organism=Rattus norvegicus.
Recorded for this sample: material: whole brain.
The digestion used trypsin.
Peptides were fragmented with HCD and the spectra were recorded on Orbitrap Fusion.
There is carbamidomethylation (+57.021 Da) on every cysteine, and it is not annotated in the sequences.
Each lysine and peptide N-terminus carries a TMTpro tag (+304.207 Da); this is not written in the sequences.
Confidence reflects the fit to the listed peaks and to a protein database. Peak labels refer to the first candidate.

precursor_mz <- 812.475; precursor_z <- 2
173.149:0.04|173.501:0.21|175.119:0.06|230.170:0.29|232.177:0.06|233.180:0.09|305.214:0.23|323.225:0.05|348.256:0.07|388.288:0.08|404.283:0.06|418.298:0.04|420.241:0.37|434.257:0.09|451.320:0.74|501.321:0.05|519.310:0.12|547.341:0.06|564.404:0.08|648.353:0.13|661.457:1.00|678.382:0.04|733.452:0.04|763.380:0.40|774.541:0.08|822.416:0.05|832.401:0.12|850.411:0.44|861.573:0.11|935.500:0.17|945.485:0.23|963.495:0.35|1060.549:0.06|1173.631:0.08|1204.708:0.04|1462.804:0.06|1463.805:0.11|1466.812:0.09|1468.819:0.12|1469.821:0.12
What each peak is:
m/z 451.32: y(1)
m/z 564.40: y(2)
m/z 661.46: y(3)
m/z 774.54: y(4)
m/z 861.57: y(5)
m/z 1204.71: y(8)
m/z 420.24: b(1)
m/z 519.31: b(2)
m/z 648.35: b(3)
m/z 763.38: b(4)
m/z 850.41: b(5)
m/z 963.50: b(6)
m/z 1060.55: b(7)
m/z 1173.63: b(8)
m/z 832.40: b(5)-H2O
m/z 945.49: b(6)-H2O
m/z 822.42: a(5)
m/z 935.50: a(6)
m/z 305.21: whole tag
Assignment: DVEDSLPIK
Confidence: 99%
Competing matches: none
Mods: only the fixed ones
Chemical formula: C60[13C]14H124N12[15N]4O23
Calculated mass: 1622.9376 Da
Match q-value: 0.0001
From protein: Protein SON (Son, F1MAQ7)